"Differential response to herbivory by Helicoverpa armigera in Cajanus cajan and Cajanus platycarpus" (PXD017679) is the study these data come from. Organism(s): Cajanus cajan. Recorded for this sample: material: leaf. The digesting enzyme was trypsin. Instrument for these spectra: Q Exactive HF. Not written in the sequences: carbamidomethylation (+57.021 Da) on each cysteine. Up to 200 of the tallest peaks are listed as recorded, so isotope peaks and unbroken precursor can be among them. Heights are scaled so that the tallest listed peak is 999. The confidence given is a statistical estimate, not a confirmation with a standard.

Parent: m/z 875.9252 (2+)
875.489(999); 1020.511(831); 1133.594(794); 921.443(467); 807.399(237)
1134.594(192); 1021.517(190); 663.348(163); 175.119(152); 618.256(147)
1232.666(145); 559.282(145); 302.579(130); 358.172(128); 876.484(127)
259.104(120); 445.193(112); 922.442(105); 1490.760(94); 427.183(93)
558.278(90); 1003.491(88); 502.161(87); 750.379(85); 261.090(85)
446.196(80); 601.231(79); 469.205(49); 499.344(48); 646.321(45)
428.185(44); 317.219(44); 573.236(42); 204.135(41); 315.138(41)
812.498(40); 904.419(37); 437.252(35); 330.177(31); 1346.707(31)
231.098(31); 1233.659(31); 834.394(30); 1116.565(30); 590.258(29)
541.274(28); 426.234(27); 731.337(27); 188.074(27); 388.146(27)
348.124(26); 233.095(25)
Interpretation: MESGNVIVNGSPEYVR - confident, 99%
PTMs: none
Mass error: +0.2 ppm
Intensity explained: 66%
Bond coverage: 12 of 15
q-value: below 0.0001
Neutral mass: 1749.836 Da
Order taken from the database: M1-E2, P12-E13, Y14-V15
Annotated peaks: 175.119 [y1], 233.095 [a2], 259.104 [int(SGN)], 261.090 [b2], 348.124 [b3], 358.172 [int(SGNV)], 388.146 [int(ESGN)], 437.252 [y3], 502.161 [b5-NH3], 590.258 [a6], 601.231 [b6-NH3], 618.256 [b6], 646.321 [y5-NH3], 663.348 [y5], 731.337 [b7], 750.379 [y6], 807.399 [y7], 904.419 [y8-NH3], 921.443 [y8], 922.442 [y8 iso1], 1003.491 [y9-NH3], 1020.511 [y9], 1021.517 [y9 iso1], 1116.565 [y10-NH3], 1133.594 [y10], 1134.594 [y10 iso1], 1232.666 [y11], 1233.659 [y11 iso1], 1346.707 [y12], 1490.760 [y14]